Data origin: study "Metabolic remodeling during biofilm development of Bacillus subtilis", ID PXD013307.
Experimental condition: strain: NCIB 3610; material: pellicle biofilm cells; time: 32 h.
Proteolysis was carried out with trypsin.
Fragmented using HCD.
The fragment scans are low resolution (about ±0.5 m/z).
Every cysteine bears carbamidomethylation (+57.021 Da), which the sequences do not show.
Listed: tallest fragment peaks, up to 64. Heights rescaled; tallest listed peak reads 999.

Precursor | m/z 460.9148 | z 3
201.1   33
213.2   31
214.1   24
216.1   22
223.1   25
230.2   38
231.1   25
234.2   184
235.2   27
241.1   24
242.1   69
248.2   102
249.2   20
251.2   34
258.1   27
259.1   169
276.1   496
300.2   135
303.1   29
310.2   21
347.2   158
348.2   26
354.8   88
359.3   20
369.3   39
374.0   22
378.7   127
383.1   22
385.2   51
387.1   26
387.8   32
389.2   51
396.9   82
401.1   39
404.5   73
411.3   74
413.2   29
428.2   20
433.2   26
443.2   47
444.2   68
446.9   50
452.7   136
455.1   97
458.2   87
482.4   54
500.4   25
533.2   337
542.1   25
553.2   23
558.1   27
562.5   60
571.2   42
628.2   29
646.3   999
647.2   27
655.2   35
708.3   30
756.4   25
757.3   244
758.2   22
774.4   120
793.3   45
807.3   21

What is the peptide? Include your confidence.
- QECAALHLPITK: firm

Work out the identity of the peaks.
y2: 248.2
b2: 258.1
y6^2+: 354.8
b7-18^2+: 396.9
precursor-18^3+: 455.1
y4: 458.2

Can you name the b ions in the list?
b2.

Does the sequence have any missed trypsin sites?
None present.

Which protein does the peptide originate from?
Thiamine-monophosphate kinase (thiL, O05514), residues 282 to 293.